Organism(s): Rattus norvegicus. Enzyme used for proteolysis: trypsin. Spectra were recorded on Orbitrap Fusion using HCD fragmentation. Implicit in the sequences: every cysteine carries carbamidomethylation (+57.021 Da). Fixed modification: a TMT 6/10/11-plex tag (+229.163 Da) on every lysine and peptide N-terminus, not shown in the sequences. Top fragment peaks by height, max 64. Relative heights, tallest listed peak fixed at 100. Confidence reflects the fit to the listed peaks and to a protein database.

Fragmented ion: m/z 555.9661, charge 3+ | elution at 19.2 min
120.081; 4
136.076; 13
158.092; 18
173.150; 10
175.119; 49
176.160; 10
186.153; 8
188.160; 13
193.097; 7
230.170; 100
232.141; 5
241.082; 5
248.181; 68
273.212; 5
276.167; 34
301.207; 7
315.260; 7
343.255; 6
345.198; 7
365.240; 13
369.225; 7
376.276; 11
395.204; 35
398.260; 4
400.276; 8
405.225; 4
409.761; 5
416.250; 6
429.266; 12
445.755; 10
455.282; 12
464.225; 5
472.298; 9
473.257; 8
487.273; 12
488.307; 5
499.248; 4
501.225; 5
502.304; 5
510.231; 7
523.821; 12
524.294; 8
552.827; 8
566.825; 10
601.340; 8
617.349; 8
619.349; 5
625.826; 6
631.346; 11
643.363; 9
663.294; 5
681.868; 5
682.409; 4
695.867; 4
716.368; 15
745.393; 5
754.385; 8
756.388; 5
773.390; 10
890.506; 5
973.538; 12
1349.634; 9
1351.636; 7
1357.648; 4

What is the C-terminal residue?
Arginine [R].

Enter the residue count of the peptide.
9 amino acid residues.

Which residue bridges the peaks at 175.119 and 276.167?
Peak-to-peak difference 101.048; matches threonine (T), residue mass 101.048.

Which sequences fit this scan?
WTKEEEETR (secure)

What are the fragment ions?
* 230.170 = cleaved tag
* 175.119 = y1+
* 276.167 = y2+
* 158.092 = y1-NH3+
* 429.266 = b3-NH3++
* 631.346 = b6++
* 566.825 = b5++
* 625.826 = y8++
* 416.250 = b1+
* 502.304 = b4++
* 745.393 = internal KEEE
* 663.294 = y5+
* 695.867 = b7++

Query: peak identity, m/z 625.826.
m/z 625.826, ion y8++, the last 8 residues (TKEEEETR), charge 2+.

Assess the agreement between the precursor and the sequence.
The m/z should be 555.9665 in theory, so the error is -0.6 ppm.